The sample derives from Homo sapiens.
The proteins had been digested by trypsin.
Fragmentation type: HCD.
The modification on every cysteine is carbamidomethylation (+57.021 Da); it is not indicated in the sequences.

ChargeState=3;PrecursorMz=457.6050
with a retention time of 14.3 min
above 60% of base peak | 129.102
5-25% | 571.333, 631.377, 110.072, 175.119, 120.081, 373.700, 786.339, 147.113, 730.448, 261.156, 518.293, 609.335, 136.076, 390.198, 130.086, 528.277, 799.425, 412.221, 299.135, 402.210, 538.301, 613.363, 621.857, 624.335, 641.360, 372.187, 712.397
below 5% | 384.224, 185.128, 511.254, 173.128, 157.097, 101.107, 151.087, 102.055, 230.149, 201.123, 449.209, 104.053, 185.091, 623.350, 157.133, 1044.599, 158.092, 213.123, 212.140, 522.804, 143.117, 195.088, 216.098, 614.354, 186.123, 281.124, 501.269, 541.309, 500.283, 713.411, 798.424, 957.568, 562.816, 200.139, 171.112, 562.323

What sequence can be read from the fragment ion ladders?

With a charge of 3+, the precursor at m/z 457.6050 amounts to 1369.793 Da as a neutral molecule.

y ions, from the C-terminus, starting at water plus a proton (19.018):
y1 147.113: +128.095 = K
y2 261.156: +114.043 = N
y3 390.198: +129.042 = E
y4 518.293: +128.095 = K
y5 631.377: +113.084 = L/I
y6 730.448: +99.071 = V
y8 957.568: +227.120 = a gap (could be A + R, or L/I + N, or Q + V, in either order)
y9 1044.599: +87.031 = S
Delta mass, final y ion to intact peptide (MH+): 326.20 = residues left unassigned

Beginning at a proton (1.007), read the b ions from the N-terminus:
b2 230.149: +229.142 = a gap (could be K + T, in either order)
b? 528.277: +298.128 = residues left unassigned
b? 641.360: +113.083 = L/I

Across the two ladders, b 230.149 to the complement of y 1044.599: 97.06 = P
Across the two ladders, b 528.277 to the complement of y 957.568: 114.04 = N

What the steps support is {229.142}PSNLVLKENK; they leave the rest open. L = Leu or Ile.

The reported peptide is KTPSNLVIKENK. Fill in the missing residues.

KT weighs 229.143, for the gap of 229.142.
Whole peptide: calculated 1369.793 Da, measured 1369.793.

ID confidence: 99%
Annotation: 101.107 a1, 102.055 immonium E, 129.102 y1-H2O, 130.086 y1-NH3, 147.113 y1, 212.140 b2-H2O, 213.123 b2-NH3, 230.149 b2, 261.156 y2, 281.124 internal PSN-H2O, 299.135 internal PSN, 372.187 y3-H2O, 390.198 y3, 412.221 internal PSNL, 500.283 y4-H2O, 501.269 y4-NH3, 511.254 b5-NH3, 518.293 y4, 522.804 y9^2, 528.277 b5, 562.323 y10-H2O^2, 562.816 y10-NH3^2, 571.333 y10^2, 613.363 y5-H2O, 614.354 y5-NH3, 621.857 y11^2, 623.350 b6-H2O, 624.335 b6-NH3, 631.377 y5, 641.360 b6, 730.448 y6, 957.568 y8, 1044.599 y9